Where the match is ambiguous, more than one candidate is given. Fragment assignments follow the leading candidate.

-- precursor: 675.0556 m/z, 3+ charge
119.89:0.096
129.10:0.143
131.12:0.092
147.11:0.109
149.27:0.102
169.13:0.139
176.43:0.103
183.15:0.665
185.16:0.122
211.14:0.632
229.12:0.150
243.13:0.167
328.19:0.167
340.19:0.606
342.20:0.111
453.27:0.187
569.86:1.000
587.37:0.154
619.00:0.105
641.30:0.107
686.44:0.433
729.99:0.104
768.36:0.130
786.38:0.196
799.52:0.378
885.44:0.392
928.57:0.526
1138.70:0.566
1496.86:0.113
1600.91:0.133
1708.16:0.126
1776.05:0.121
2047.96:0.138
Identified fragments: 129.10 = y_1-18, 147.11 = y_1, 183.15 = internal PL-28, 211.14 = internal PL, 229.12 = internal LD, 243.13 = internal EL, 328.19 = internal VLD, 340.19 = internal PLE, 342.20 = internal ELV, 453.27 = internal PLEI, 569.86 = y_10(2+), 587.37 = y_5, 686.44 = y_6, 786.38 = b_7, 799.52 = y_7, 885.44 = b_8, 928.57 = y_8, 1138.70 = y_10
What it could be:
  LMQNGELVPLEIVLDLVK (0.90)
Chemical formula: C92H159N21O27S | Monoisotopic mass: 2022.1435 Da | Precursor mass error: +0.7 ppm | Bond coverage: 7 of 17 | Source protein: Adenylate kinase isoenzyme 1 (Bm14014, A0A0H5S4P3) | Location: 71-88 | Neutral mass: 2022.145 Da | Residues whose order the peaks leave open: L1-L7, P9-L10, L14-V17

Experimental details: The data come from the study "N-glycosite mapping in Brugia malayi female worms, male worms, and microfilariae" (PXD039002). The material is from Brugia malayi. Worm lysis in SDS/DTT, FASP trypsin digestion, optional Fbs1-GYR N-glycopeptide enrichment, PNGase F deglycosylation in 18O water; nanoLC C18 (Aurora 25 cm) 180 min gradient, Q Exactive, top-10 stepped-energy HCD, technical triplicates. Sample conditions: material: whole worms; time: adult female; treatment: PNGase F deglycosylation in 18O water; extract: total tryptic peptides (no enrichment). The digesting enzyme was trypsin. Run on Q Exactive, fragmented with HCD.